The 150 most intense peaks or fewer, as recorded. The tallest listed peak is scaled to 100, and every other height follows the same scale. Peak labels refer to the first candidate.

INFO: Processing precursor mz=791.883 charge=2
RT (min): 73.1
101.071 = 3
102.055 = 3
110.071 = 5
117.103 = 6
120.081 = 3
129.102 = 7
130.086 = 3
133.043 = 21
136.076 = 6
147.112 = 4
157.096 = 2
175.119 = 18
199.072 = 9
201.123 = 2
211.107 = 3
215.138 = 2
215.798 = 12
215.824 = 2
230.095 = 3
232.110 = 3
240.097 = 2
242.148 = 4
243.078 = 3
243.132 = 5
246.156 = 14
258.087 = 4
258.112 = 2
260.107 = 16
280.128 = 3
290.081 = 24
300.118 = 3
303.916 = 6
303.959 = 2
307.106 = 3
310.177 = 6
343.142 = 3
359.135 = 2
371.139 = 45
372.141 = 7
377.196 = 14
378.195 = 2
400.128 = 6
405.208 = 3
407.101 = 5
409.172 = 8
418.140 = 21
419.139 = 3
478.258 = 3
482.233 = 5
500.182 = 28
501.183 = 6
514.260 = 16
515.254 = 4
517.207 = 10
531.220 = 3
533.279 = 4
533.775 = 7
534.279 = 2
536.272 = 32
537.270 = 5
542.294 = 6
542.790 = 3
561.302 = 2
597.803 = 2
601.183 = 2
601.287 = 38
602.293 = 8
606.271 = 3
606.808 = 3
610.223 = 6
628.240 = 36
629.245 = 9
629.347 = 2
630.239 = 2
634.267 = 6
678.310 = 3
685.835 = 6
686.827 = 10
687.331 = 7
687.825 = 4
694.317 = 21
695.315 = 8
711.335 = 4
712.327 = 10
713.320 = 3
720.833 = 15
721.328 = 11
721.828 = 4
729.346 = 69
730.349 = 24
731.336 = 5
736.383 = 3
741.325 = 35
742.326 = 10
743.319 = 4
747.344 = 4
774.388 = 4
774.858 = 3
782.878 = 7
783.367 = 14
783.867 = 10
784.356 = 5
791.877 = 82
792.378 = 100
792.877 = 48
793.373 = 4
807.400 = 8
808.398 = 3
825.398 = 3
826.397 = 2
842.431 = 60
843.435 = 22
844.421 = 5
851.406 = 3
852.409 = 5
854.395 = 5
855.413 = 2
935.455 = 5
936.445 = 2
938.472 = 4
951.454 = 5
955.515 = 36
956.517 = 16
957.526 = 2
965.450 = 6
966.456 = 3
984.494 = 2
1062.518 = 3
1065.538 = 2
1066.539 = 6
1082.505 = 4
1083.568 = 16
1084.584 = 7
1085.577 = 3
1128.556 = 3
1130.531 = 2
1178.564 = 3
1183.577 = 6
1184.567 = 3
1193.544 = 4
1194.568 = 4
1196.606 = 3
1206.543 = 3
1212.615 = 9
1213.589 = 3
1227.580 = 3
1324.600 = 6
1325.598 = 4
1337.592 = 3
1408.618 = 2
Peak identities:
m/z 175.12: y1
m/z 246.16: y2
m/z 377.20: y3
m/z 514.26: y4
m/z 601.29: y5
m/z 729.35: y6
m/z 842.43: y7
m/z 955.52: y8
m/z 478.26: y8²⁺
m/z 1083.57: y9
m/z 542.29: y9²⁺
m/z 1212.62: y10
m/z 606.81: y10²⁺
m/z 686.83: y11²⁺
m/z 211.11: b2
m/z 371.14: b3
m/z 500.18: b4
m/z 628.24: b5
m/z 741.33: b6
m/z 1337.59: b11
m/z 711.34: y6-H2O
m/z 712.33: y6-NH3
m/z 825.40: y7-NH3
m/z 1066.54: y9-NH3
m/z 533.28: y9-H2O²⁺
m/z 533.78: y9-NH3²⁺
m/z 597.80: y10-H2O²⁺
m/z 678.31: y11-NH3²⁺
m/z 343.14: a3
m/z 782.88: precursor-H2O²⁺
m/z 783.37: precursor-NH3²⁺
m/z 791.88: precursor²⁺
m/z 232.11: internal-VC[+57.0215]-CO
m/z 242.15: internal-QL
m/z 260.11: internal-VC[+57.0215]
m/z 290.08: internal-C[+57.0215]E
m/z 400.13: internal-C[+57.0215]EQ-H2O
m/z 418.14: internal-C[+57.0215]EQ
m/z 517.21: internal-VC[+57.0215]EQ
m/z 531.22: internal-C[+57.0215]EQL
m/z 101.07: immonium Q
m/z 102.06: immonium E
m/z 110.07: immonium H
m/z 133.04: immonium C(cam)
m/z 372.14: b3 M+1
m/z 378.20: y3 M+1
m/z 419.14: internal-C[+57.0215]EQ M+1
m/z 501.18: b4 M+1
m/z 534.28: y9-NH3²⁺ M+1
m/z 602.29: y5 M+1
m/z 629.25: b5 M+1
m/z 687.33: y11²⁺ M+1
m/z 730.35: y6 M+1
m/z 742.33: b6 M+1
m/z 783.87: precursor-NH3²⁺ M+1
m/z 792.38: precursor²⁺ M+1
m/z 792.88: precursor²⁺ M+2
m/z 793.37: precursor²⁺ M+3
m/z 826.40: y7-NH3 M+1
m/z 843.44: y7 M+1
m/z 956.52: y8 M+1
m/z 957.53: y8 M+2
Best match: [-17.0265]-QVC[+57.0215]EQLIQSHMAR
How sure: 90%
Modifications: cyclisation to pyroglutamate on the N-terminus and carbamidomethylation on C3 | Bond coverage: 11 of 12 | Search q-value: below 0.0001 | Protein: Collagen alpha-1(XIV) chain (Col14a1, Q80X19) | Taxon: Mus musculus | Order not fixed by the main ion series: Q1-V2

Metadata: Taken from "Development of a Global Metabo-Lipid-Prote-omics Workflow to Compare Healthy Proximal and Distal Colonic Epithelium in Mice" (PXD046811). The sample under study is from Mus musculus. The sample: genotype: wild type; health: healthy. Proteolysis: trypsin. The peptide ions were fragmented by HCD; the mass spectrometer was Q Exactive HF-X.